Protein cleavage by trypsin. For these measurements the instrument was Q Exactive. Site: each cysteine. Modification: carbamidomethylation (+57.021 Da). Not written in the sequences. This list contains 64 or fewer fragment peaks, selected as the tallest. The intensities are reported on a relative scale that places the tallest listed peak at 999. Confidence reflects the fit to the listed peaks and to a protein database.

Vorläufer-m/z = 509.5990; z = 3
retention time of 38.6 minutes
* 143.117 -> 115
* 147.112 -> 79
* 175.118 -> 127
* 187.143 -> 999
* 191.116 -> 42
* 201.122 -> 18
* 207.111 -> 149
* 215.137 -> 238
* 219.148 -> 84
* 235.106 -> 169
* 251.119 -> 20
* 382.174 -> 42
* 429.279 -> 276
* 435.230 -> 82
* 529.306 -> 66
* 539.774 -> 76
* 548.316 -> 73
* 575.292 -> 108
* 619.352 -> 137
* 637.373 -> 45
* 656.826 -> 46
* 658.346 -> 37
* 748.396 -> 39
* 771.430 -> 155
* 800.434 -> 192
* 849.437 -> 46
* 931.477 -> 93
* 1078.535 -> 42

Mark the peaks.
mz,ion
187.14,a2
429.28,y4
215.14,b2
800.43,y7
235.11,YA internal
207.11,YA-CO internal
575.29,y10^2
931.48,y8
147.11,y1
539.77,y9^2
656.83,y11^2
637.37,y6
1078.54,y9
382.17,YAF internal

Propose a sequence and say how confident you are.
TLYAFMYAHPGKK
Confidence: firm
Competing matches: none

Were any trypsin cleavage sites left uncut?
1, namely after K12.

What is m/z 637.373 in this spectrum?
Identity of m/z 637.373: y6 - the last 6 residues (AHPGKK), charge 1+.

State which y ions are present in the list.
y1, y4, y6, y7, y8, y9, y10 and y11.